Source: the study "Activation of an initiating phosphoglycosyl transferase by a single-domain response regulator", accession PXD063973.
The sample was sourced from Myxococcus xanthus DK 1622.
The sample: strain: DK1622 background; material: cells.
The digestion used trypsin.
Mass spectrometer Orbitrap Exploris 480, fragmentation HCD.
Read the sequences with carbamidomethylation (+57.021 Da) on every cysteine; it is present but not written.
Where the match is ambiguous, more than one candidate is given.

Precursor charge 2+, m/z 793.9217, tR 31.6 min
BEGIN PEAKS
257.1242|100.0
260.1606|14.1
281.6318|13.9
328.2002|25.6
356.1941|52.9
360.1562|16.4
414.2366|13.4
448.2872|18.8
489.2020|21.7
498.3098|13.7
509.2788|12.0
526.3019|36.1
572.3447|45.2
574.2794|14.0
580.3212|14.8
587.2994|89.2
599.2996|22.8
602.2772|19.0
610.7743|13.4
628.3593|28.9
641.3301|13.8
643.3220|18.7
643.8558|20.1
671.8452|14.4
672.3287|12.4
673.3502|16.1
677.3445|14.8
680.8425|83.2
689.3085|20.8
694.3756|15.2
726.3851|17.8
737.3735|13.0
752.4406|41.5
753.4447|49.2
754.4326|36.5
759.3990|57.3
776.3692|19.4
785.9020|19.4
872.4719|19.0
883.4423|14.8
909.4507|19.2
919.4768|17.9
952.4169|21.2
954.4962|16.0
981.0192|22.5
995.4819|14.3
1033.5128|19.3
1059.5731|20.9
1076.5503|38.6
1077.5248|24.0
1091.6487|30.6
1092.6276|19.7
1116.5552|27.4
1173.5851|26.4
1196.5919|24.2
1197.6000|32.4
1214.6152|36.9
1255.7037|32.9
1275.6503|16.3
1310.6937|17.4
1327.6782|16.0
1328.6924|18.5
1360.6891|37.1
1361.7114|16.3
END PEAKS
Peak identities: b3 = 257.1242; y3 = 260.1606; a4 = 328.2002; b4 = 356.1941; int. NSLV = 414.2366; b6-17 = 509.2788; b6 = 526.3019; b7 = 641.3301; b8-17 = 737.3735; y8-17 = 759.3990; b13-18 = 1196.5919; b13-18+i = 1197.6000; b13 = 1214.6152; b14 = 1327.6782; b14+i = 1328.6924
Match: GQAVGIDLGTTNSLVAA, low
Observed mass: 1585.829 Da